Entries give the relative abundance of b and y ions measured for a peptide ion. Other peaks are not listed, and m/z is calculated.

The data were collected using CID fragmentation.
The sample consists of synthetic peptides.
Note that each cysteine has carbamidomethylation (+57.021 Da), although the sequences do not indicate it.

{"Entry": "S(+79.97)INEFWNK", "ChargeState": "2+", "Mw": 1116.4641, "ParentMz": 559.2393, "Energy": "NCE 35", "data": [[261.16, 37, "y(2)"], [281.09, 22, "b(2)"], [297.66, 18, "y(4)++"], [362.18, 2, "y(5)++"], [395.13, 13, "b(3)"], [419.20, 16, "y(6)++"], [447.24, 62, "y(3)"], [475.74, 7, "y(7)++"], [524.18, 42, "b(4)"], [594.30, 64, "y(4)"], [671.24, 21, "b(5)"], [723.35, 37, "y(5)"], [837.39, 100, "y(6)"], [857.32, 19, "b(6)"], [971.37, 20, "b(7)"]]}

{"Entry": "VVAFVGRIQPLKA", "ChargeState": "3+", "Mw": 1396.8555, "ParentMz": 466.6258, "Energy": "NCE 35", "data": [[199.14, 13, "b(2)"], [270.18, 3, "b(3)"], [365.22, 1, "b(7)++"], [413.27, 2, "y(7)++"], [417.25, 3, "b(4)"], [421.77, 3, "b(8)++"], [428.29, 6, "y(4)"], [441.78, 14, "y(8)++"], [485.80, 3, "b(9)++"], [491.31, 10, "y(9)++"], [516.32, 3, "b(5)"], [564.85, 19, "y(10)++"], [600.37, 100, "y(11)++"], [649.90, 8, "y(12)++"], [654.91, 3, "b(12)++"]]}

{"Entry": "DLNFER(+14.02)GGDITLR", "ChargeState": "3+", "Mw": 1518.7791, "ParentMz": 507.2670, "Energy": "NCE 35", "data": [[229.12, 8, "b(2)"], [343.16, 3, "b(3)"], [389.25, 6, "y(3)"], [395.20, 2, "b(6)++"], [451.26, 4, "y(8)++"], [452.22, 1, "b(8)++"], [490.23, 3, "b(4)"], [502.33, 3, "y(4)"], [515.79, 9, "y(9)++"], [566.28, 3, "b(10)++"], [589.32, 17, "y(10)++"], [617.36, 2, "y(5)"], [646.34, 100, "y(11)++"], [674.38, 1, "y(6)"], [731.40, 3, "y(7)"]]}

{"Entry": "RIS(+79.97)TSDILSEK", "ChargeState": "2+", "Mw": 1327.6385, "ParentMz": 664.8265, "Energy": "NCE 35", "data": [[270.19, 15, "b(2)"], [276.16, 8, "y(2)"], [295.18, 4, "y(5)++"], [363.19, 43, "y(3)"], [370.65, 1, "b(6)++"], [396.21, 1, "y(7)++"], [427.19, 1, "b(7)++"], [437.19, 3, "b(3)"], [446.73, 2, "y(8)++"], [476.27, 30, "y(4)"], [527.25, 4, "b(9)++"], [530.23, 2, "y(9)++"], [538.24, 3, "b(4)"], [586.78, 2, "y(10)++"], [589.36, 100, "y(5)"], [591.77, 8, "b(10)++"], [625.27, 20, "b(5)"], [704.38, 8, "y(6)"], [740.30, 46, "b(6)"], [791.41, 10, "y(7)"], [853.38, 23, "b(7)"], [892.46, 45, "y(8)"], [966.47, 27, "b(8)"], [1053.50, 3, "b(9)"], [1059.46, 16, "y(9)"], [1172.54, 1, "y(10)"], [1182.54, 16, "b(10)"]]}

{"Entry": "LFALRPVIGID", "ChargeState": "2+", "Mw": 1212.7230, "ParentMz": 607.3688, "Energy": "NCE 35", "data": [[247.13, 3, "y(2)"], [261.16, 8, "b(2)"], [304.15, 5, "y(3)"], [332.20, 8, "b(3)"], [349.72, 3, "b(6)++"], [417.23, 17, "y(4)"], [441.77, 3, "y(8)++"], [445.28, 4, "b(4)"], [455.80, 2, "b(8)++"], [477.29, 2, "y(9)++"], [484.31, 36, "b(9)++"], [516.30, 3, "y(5)"], [540.85, 100, "b(10)++"], [550.83, 17, "y(10)++"], [601.38, 11, "b(5)"], [613.36, 4, "y(6)"], [769.46, 14, "y(7)"], [797.50, 22, "b(7)"], [882.54, 11, "y(8)"], [910.59, 34, "b(8)"], [953.58, 32, "y(9)"], [967.61, 37, "b(9)"], [1100.65, 2, "y(10)"]]}

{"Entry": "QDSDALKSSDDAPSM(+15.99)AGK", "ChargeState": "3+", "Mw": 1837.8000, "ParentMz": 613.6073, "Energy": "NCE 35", "data": [[204.13, 2, "y(2)"], [244.09, 6, "b(2)"], [275.17, 6, "y(3)"], [303.65, 49, "y(6)++"], [339.17, 6, "y(7)++"], [379.69, 4, "b(7)++"], [396.68, 4, "y(8)++"], [422.21, 8, "y(4)"], [446.15, 2, "b(4)"], [454.19, 4, "y(9)++"], [466.72, 6, "b(9)++"], [497.71, 6, "y(10)++"], [509.24, 12, "y(5)"], [517.19, 8, "b(5)"], [524.23, 20, "b(10)++"], [541.23, 12, "y(11)++"], [581.75, 71, "b(11)++"], [605.27, 65, "y(12)++"], [606.29, 100, "y(6)"], [630.27, 8, "b(6)"], [661.82, 22, "y(13)++"], [665.79, 4, "b(13)++"], [677.33, 24, "y(7)"], [697.34, 31, "y(14)++"], [754.85, 10, "y(15)++"], [758.37, 4, "b(7)"], [782.83, 4, "b(15)++"], [792.36, 25, "y(8)"], [798.36, 39, "y(16)++"], [818.34, 6, "b(16)++"], [846.85, 6, "b(17)++"], [855.88, 8, "y(17)++"], [907.38, 6, "y(9)"], [932.43, 10, "b(9)"], [994.41, 8, "y(10)"], [1081.45, 6, "y(11)"]]}

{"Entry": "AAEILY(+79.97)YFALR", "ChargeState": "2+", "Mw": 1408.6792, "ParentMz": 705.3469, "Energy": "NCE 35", "data": [[272.12, 13, "b(3)"], [288.20, 19, "y(2)"], [359.24, 24, "y(3)"], [385.21, 28, "b(4)"], [498.29, 24, "b(5)"], [506.31, 16, "y(4)"], [513.25, 5, "y(7)++"], [569.79, 34, "y(8)++"], [634.31, 20, "y(9)++"], [669.37, 28, "y(5)"], [741.32, 19, "b(6)"], [904.39, 14, "b(7)"], [912.40, 100, "y(6)"], [1025.49, 62, "y(7)"], [1051.45, 29, "b(8)"], [1122.49, 41, "b(9)"], [1138.57, 22, "y(8)"], [1235.57, 33, "b(10)"]]}